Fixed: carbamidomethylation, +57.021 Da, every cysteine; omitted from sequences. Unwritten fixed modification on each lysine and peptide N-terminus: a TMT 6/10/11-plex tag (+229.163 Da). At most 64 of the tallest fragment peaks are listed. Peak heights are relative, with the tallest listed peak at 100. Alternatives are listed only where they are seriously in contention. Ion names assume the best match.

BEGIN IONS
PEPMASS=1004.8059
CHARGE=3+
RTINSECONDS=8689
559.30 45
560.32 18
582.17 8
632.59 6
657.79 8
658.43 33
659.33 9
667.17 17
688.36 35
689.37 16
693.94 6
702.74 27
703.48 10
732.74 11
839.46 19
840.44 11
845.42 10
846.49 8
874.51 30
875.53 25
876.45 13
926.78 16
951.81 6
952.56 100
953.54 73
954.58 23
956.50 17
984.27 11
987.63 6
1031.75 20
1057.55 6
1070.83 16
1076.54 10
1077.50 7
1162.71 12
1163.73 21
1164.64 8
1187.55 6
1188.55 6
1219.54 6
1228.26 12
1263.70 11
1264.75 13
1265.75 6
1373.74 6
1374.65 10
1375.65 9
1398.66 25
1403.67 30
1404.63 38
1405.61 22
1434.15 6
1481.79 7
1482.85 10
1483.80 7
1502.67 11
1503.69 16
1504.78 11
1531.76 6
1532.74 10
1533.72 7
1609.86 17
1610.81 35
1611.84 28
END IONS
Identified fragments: 559.30: y5 | 560.32: y5 isotope | 632.59: b9^2 | 658.43: b4-H2O | 659.33: b4-H2O isotope | 688.36: y6 | 689.37: y6 isotope | 702.74: y13^2 | 839.46: b5 | 840.44: b5 isotope | 874.51: y8 | 952.56: b6 | 953.54: b6 isotope | 1076.54: y10 | 1077.50: y10 isotope | 1162.71: b8 | 1187.55: y11-H2O | 1188.55: y11-NH3 | 1219.54: y22^2 | 1263.70: b9 | 1403.67: y13 | 1481.79: b11 | 1531.76: y14 | 1609.86: b12
Matches:
  EESTYLPLTSMQPTEAMGEEPSRAE (prob. 90%)
Molecular formula: C124[13C]4H203N30[15N]O48S2; Mass error: +0.5 ppm; Matched intensity: 50%; Source protein: Intercellular adhesion molecule 3 (ICAM3, P32942); Organism: Homo sapiens; Observed mass: 3011.396 Da; Order not shown by the fragments: E1-S3, T4-Y5, P7-L8, S10-M11, P13-E15, A16-M17, G18-E19, P21-E25

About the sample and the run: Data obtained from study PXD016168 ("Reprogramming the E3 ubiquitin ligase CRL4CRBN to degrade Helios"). Taxon: Homo sapiens. Conditions of this sample: run type: fraction series; strain: Jurkat; material: cells; health: T-cell acute lymphoblastic leukemia cell line; time: 4 hours; tmt channels: vehicle (DMSO) x3, ALV1 1 µM, ALV2 1 µM; fraction: 10. The digestion used trypsin. The measurements used Orbitrap Fusion Lumos as the mass spectrometer and CID for fragmentation. Fragments were measured at unit resolution, so match them within 0.5 m/z.